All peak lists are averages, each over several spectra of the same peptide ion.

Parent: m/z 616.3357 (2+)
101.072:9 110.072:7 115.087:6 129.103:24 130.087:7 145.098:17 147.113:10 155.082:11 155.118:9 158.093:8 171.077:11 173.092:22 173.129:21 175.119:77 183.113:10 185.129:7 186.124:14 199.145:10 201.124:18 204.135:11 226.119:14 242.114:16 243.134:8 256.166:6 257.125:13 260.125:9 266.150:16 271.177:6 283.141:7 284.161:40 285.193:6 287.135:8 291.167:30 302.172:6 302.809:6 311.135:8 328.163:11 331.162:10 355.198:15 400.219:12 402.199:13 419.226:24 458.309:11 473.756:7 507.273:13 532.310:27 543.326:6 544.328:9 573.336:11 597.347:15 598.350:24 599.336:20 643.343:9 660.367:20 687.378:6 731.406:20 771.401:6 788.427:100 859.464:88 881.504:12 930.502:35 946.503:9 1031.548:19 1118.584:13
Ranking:
#1 LSTAAGAQLQSGK	99%
Formula: C51H90N16O19
Calculated mass: 1230.6568 Da
Share of listed intensity explained: 66%
Bond coverage: 12 of 12
Order not fixed by the main ion series: none
Matched peaks: [(101.072, "Q immonium"), (129.103, "y1-H2O"), (130.087, "y1-NH3"), (145.098, "internal TA-CO"), (147.113, "y1"), (155.082, "internal TA-H2O"), (173.092, "internal TA"), (173.129, "a2"), (183.113, "b2-H2O"), (186.124, "y2-H2O"), (201.124, "b2"), (204.135, "y2"), (242.114, "internal STA-H2O"), (257.125, "internal GAQ"), (260.125, "internal STA"), (284.161, "b3-H2O"), (291.167, "y3"), (302.172, "b3"), (328.163, "internal AGAQ"), (331.162, "internal STAA"), (355.198, "b4-H2O"), (402.199, "y4-NH3"), (419.226, "y4"), (507.273, "y11-H2O++"), (532.310, "y5"), (643.343, "y6-NH3"), (660.367, "y6"), (731.406, "y7"), (771.401, "y8-NH3"), (788.427, "y8"), (859.464, "y9"), (930.502, "y10"), (1031.548, "y11"), (1118.584, "y12")]

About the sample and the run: The material is from Escherichia coli. MS/MS fragmentation: HCD.